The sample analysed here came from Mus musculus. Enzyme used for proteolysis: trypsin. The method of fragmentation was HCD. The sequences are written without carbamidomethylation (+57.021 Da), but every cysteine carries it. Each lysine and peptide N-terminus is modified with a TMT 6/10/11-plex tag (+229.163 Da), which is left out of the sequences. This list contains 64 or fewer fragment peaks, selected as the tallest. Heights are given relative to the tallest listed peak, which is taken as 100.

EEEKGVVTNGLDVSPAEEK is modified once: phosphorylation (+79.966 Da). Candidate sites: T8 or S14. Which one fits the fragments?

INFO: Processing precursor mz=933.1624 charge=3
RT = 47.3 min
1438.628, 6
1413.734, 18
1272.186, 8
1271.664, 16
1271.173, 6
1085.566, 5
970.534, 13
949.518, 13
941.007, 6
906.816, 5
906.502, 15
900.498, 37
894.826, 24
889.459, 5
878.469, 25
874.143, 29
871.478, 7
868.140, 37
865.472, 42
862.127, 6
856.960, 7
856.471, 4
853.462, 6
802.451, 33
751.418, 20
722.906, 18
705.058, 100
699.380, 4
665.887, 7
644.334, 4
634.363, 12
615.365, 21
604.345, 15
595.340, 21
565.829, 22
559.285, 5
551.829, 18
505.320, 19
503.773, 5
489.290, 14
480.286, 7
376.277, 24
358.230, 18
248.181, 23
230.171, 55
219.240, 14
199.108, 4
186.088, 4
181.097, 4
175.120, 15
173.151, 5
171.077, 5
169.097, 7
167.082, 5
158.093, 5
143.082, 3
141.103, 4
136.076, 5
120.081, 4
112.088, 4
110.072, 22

The modification lies on S14, hence EEEKGVVTNGLDVS(ph)PAEEK. The fragment evidence, b9++ at 722.906, b10++ at 751.418 and b12++ at 865.472, agrees with S14 but not with T8.

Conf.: 99%
Annotated peaks: intact tag (230.171), b12++ (865.472), precursor-H3PO4+++ (900.498), y5 (802.451), y1 (376.277), b6++ (565.829), b7++ (615.365), b10++ (751.418), y2 (505.320), b9++ (722.906), b13-NH3++ (906.502), b14-H3PO4++ (949.518), y7-H3PO4 (970.534), y3 (634.363), y6-H3PO4 (871.478), b8++ (665.887), b12-NH3++ (856.960), y8-H3PO4 (1085.566), b12-H2O++ (856.471)